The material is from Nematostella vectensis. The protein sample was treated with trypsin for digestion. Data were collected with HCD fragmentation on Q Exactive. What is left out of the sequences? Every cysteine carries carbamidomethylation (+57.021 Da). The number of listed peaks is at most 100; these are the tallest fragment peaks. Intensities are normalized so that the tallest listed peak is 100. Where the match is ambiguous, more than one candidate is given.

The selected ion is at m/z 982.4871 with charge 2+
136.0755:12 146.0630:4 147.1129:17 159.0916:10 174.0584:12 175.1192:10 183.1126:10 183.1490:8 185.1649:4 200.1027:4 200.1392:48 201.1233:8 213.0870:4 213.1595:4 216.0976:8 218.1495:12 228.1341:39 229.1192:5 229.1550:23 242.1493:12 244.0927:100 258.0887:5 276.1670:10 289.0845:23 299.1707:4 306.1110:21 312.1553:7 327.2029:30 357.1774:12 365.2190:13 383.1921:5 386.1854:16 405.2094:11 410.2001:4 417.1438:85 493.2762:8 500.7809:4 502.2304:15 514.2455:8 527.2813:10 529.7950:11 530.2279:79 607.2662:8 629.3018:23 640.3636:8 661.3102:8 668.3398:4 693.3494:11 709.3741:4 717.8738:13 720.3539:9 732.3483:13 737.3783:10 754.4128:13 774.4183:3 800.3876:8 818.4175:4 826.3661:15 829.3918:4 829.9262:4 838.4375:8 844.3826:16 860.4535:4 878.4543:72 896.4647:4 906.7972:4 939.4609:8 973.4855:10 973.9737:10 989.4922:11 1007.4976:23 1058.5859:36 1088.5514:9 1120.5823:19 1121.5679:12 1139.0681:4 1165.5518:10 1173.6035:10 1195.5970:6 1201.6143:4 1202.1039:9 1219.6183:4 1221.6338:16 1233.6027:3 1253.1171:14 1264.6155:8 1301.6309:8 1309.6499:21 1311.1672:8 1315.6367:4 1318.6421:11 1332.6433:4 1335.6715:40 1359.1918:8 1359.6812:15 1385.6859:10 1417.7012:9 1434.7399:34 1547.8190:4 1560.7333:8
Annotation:
  147.1129 y1
  218.1495 y2
  365.2190 y3
  493.2762 y4
  878.4543 y7
  1007.4976 y8
  1120.5823 y9
  1221.6338 y10
  1335.6715 y11
  668.3398 y11^2+
  1434.7399 y12
  717.8738 y12^2+
  1547.8190 y13
  774.4183 y13^2+
  838.4375 y14^2+
  174.0584 b1
  289.0845 b2
  417.1438 b3
  530.2279 b4
  629.3018 b5
  844.3826 b7
  200.1392 y2-H2O
  201.1233 y2-NH3
  989.4922 y8-H2O
  1318.6421 y11-NH3
  829.9262 y14-NH3^2+
  939.4609 b8-H2O
  1165.5518 b10-H2O
  146.0630 a1
  502.2304 a4
  973.4855 precursor-H2O^2+
  973.9737 precursor-NH3^2+
  185.1649 internal-IV-CO
  213.1595 internal-IV
  216.0976 internal-NT
  242.1493 internal-QI
  244.0927 internal-DQ
  258.0887 internal-PC
  327.2029 internal-IVN
  357.1774 internal-DQI
  386.1854 internal-PCK
  514.2455 internal-PCKQ
  661.3102 internal-PCKQF
  732.3483 internal-PCKQFA
Candidate: [Acetyl]-MDQIVNTLEPCKQFAK (secure)
Modified residues: acetylation on the N-terminus; Molecular formula: C85H138N22O27S2; Monoisotopic mass: 1962.9543 Da; Share of listed intensity explained: 62%; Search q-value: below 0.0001; Protein's organism: Nematostella vectensis